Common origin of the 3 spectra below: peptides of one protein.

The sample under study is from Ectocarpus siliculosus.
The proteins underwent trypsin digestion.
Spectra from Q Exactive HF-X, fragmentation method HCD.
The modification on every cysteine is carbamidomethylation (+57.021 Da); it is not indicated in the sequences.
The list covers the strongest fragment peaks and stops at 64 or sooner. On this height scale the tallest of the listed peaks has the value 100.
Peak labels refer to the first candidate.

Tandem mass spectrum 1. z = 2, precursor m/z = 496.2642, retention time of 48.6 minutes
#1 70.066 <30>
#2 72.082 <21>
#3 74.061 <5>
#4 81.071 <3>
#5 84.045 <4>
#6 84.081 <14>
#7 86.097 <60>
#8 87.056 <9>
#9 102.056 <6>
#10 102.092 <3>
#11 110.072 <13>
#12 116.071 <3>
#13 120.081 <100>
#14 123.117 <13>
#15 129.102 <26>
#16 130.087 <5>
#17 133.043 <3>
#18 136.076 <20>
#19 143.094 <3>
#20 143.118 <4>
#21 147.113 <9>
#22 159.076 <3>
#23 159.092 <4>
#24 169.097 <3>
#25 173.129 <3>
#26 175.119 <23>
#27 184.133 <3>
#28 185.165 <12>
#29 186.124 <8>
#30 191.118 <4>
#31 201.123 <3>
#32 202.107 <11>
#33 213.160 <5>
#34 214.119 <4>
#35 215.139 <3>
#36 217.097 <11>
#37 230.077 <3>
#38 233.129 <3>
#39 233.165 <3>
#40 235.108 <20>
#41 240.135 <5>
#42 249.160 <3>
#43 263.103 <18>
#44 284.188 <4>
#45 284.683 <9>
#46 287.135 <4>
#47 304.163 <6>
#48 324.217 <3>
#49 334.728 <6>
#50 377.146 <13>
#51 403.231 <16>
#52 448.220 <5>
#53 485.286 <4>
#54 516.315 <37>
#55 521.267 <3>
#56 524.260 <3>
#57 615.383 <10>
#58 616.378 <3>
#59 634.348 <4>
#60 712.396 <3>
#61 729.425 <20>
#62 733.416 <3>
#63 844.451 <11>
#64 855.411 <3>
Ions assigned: 120.081 [immonium F] | 86.097 [immonium L/I] | 516.315 [y4] | 175.119 [y1] | 72.082 [immonium V] | 235.108 [a2] | 729.425 [y6] | 263.103 [b2] | 403.231 [y3] | 377.146 [b3] | 185.165 [int(VL-CO)] | 844.451 [y7] | 615.383 [y5] | 87.056 [immonium N] | 186.124 [int(NV-CO)] | 102.056 [immonium E] | 304.163 [y2] | 213.160 [int(VL)] | 84.045 [immonium E-H2O] | 214.119 [int(NV)] | 287.135 [y2-NH3] | 712.396 [y6-NH3] | 230.077 [int(DN)]
Sequence: FDNVLVER
ID confidence: 0.99

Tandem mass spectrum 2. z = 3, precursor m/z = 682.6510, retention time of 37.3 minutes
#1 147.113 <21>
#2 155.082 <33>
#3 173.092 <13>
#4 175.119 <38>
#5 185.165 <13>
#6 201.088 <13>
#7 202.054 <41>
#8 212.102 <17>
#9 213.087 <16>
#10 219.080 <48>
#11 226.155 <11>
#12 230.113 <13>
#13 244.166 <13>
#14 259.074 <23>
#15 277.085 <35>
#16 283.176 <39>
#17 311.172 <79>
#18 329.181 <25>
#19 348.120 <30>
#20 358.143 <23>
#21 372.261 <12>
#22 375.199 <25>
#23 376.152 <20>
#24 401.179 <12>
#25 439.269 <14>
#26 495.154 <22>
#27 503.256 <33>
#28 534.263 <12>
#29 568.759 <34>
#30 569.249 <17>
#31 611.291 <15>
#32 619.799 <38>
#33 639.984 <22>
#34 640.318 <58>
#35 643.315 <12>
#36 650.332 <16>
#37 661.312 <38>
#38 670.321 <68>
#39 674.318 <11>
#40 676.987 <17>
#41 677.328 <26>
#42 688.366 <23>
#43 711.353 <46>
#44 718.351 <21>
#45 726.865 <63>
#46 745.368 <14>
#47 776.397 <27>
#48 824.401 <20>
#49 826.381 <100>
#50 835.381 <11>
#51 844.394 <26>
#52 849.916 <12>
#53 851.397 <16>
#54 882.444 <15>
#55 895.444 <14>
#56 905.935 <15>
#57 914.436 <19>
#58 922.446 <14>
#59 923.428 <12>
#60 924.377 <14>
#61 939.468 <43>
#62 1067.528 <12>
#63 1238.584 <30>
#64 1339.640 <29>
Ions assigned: 826.381 [y7] | 670.321 [y12²⁺] | 726.865 [y13²⁺] | 640.318 [y5] | 219.080 [b2] | 711.353 [y6] | 939.468 [y8] | 619.799 [y11²⁺] | 661.312 [y12-H2O²⁺] | 175.119 [y1] | 277.085 [int(M(ox)E)] | 503.256 [y4] | 155.082 [b2-CH4SO] | 348.120 [b3] | 1238.584 [y11] | 1339.640 [y12] | 776.397 [y14²⁺] | 375.199 [y3] | 358.143 [int(EM(ox)V-H2O)] | 259.074 [int(M(ox)E-H2O)] | 495.154 [b4] | 718.351 [y13-NH3²⁺] | 376.152 [int(EM(ox)V)] | 914.436 [y16²⁺] | 611.291 [y11-NH3²⁺] | 922.446 [y8-NH3] | 173.092 [int(AE-CO)] | 201.088 [int(AE)] | 1067.528 [y9] | 401.179 [int(TGNQ)] | 643.315 [b6-CH4SO] | 534.263 [y9²⁺] | 849.916 [y15²⁺]
Sequence: AM(ox)EM(ox)VLTGNQIDAHQAER
ID confidence: 0.99

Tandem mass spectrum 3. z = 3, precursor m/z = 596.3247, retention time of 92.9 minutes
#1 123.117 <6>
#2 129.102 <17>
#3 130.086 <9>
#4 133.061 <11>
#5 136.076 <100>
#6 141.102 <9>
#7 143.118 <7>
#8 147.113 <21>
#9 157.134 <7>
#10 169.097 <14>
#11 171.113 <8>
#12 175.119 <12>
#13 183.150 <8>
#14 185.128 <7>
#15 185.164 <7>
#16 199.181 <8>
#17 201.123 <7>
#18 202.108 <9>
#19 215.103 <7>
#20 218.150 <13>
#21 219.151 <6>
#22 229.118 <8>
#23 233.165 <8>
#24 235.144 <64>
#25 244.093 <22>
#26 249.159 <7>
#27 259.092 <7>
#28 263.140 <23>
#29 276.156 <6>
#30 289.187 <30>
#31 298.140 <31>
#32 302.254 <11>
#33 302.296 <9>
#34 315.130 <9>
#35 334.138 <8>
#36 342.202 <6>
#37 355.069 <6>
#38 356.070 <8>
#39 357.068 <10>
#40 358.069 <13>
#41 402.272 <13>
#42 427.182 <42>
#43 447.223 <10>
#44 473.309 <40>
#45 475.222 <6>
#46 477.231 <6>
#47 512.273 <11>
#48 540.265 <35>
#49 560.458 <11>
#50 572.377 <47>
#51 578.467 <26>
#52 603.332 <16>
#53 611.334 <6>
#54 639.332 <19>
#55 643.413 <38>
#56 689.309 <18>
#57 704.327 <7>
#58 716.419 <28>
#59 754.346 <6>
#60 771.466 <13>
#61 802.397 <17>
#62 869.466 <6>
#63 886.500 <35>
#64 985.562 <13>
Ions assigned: 136.076 [immonium Y] | 235.144 [a2] | 572.377 [y6] | 427.182 [int(PAEE)] | 473.309 [y5] | 643.413 [y7] | 540.265 [int(PAEEL)] | 886.500 [y9] | 298.140 [int(PAE)] | 289.187 [y3] | 263.140 [b2] | 244.093 [int(DQ)] | 147.113 [y1] | 639.332 [int(PAEELV)] | 689.309 [b6] | 129.102 [y1-H2O] | 802.397 [b7] | 169.097 [int(PA)] | 771.466 [y8] | 218.150 [y2] | 402.272 [y4] | 985.562 [y10] | 315.130 [int(DQA)] | 141.102 [int(PA-CO)] | 130.086 [y1-NH3] | 171.113 [int(AV)] | 185.128 [int(AI)] | 215.103 [int(VD)] | 143.118 [int(AV-CO)] | 157.134 [int(AI-CO)] | 259.092 [int(EE)] | 201.123 [y2-NH3] | 342.202 [int(ELV)] | 869.466 [y9-NH3]
Sequence: VYPAEELVDQAVAIAAK
ID confidence: 0.99

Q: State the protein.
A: Probable enoyl-CoA hydratase, mitochondrial (Esi_0030_0175, D8LKM6).

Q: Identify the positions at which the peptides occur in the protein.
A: FDNVLVER (39-46), AMEMVLTGNQIDAHQAER (191-208), VYPAEELVDQAVAIAAK (215-231).

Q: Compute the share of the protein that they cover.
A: Coverage: 43 of 293 residues, 15%.